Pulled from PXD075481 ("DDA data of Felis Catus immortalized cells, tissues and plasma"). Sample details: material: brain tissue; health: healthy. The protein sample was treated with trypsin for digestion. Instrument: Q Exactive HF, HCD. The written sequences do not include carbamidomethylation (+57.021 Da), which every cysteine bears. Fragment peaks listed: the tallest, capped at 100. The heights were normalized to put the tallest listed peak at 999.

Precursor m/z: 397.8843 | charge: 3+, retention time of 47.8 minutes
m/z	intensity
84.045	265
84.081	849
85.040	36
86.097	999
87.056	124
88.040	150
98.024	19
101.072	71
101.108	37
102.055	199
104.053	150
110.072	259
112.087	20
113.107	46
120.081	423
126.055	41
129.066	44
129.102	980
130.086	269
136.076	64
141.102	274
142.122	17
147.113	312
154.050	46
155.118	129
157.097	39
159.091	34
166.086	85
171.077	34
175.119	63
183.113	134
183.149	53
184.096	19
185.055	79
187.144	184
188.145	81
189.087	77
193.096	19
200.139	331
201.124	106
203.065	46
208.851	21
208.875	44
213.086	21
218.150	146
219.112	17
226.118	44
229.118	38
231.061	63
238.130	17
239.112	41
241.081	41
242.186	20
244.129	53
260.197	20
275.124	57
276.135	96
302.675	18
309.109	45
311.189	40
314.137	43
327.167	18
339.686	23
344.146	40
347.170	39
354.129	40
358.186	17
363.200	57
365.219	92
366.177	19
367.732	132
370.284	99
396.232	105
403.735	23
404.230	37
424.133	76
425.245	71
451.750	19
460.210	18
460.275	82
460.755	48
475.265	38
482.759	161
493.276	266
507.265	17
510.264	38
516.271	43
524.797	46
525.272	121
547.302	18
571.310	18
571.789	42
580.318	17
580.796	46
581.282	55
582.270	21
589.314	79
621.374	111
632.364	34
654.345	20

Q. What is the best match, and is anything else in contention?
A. NIDDLKGAFAK
Confidence: high, 99%

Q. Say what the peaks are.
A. 84.081 immonium K-NH3, 86.097 immonium L/I, 87.056 a1, 88.040 immonium D, 101.108 immonium K, 120.081 immonium F, 129.102 y1-H2O, 130.086 y1-NH3, 147.113 y1, 183.113 y3²⁺, 200.139 a2, 201.124 y2-NH3, 218.150 y2, 276.135 internal GAF, 302.675 y6-NH3²⁺, 311.189 y6²⁺, 344.146 internal IDD, 347.170 internal GAFA, 365.219 y3, 367.732 y7²⁺, 404.230 internal KGAF, 425.245 y8²⁺, 482.759 y9²⁺, 493.276 y5, 621.374 y6

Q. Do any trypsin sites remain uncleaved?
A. The number of missed sites is 1: after K6.

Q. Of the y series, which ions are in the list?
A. y1, y2, y3, y5, y6, y7, y8 and y9.